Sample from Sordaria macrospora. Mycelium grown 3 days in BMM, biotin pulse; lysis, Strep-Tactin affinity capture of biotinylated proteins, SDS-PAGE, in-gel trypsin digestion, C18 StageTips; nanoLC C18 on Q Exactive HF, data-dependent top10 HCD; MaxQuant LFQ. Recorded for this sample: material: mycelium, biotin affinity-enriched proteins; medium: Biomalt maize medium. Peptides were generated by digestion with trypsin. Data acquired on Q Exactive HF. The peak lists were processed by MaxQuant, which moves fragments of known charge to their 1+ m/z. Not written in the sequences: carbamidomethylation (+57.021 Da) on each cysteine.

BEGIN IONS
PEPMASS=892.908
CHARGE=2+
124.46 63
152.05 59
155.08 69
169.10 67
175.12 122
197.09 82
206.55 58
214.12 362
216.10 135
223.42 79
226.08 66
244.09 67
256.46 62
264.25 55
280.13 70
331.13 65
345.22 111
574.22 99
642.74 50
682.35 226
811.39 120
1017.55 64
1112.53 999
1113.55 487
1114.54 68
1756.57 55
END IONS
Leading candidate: VNTDNEPGFESYSGLR (probable)
Modifications: none
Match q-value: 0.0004
Organism: Sordaria macrospora
Observed mass: 1783.801 Da
Specificity: one end was not made by the enzyme
Order not shown by the fragments: V1-N2, T3-E6, P7-F9, S11-S13, G14-L15
Peak labels:
155.08 int(PG)
175.12 y1
197.09 b2-NH3
214.12 b2
216.10 int(NT)
226.08 int(NE-H2O)
244.09 int(NE)
345.22 y3
682.35 y6
811.39 y7
1112.53 y10